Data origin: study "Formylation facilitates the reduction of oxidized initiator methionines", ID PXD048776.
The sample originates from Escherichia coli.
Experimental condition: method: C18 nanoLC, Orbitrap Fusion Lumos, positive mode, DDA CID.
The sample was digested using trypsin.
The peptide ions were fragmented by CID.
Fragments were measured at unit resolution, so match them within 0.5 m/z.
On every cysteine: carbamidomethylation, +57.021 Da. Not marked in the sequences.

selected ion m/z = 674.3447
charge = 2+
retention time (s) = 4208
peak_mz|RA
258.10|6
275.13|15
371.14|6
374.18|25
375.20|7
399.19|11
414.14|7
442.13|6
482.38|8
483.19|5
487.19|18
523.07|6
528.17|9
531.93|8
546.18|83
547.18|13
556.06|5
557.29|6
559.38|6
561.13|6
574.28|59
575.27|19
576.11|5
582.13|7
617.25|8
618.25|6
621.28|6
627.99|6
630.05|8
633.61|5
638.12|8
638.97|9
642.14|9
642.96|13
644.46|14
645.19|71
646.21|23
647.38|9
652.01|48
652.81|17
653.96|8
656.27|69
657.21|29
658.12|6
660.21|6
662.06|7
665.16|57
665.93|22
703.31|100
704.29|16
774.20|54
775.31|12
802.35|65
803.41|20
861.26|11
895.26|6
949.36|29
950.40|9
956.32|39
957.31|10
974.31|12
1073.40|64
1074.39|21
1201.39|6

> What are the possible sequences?
(-17.03)-QSSLM(+15.99)VESLVQK
ID confidence: almost certain

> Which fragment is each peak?
703.31 = y6, 546.18 = b5, 645.19 = b6, 802.35 = y7, 1073.40 = b10, 574.28 = y5, 665.16 = precursor-H2O++, 774.20 = b7, 956.32 = b9-H2O, 949.36 = y8, 374.18 = y3, 646.21 = b6 isotope, 1074.39 = b10 isotope, 803.41 = y7 isotope, 575.27 = y5 isotope, 487.19 = y4, 704.29 = y6 isotope, 275.13 = y2, 547.18 = b5 isotope, 974.31 = b9, 775.31 = b7 isotope, 399.19 = b4, 861.26 = b8, 528.17 = b5-H2O, 950.40 = y8 isotope, 617.25 = a6, 531.93 = y9++, 375.20 = y3 isotope, 371.14 = a4, 557.29 = y5-NH3, 1201.39 = b11

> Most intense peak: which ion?
The ion observed at m/z 703.31 is y6. It represents the last 6 residues (ESLVQK), charge 1+.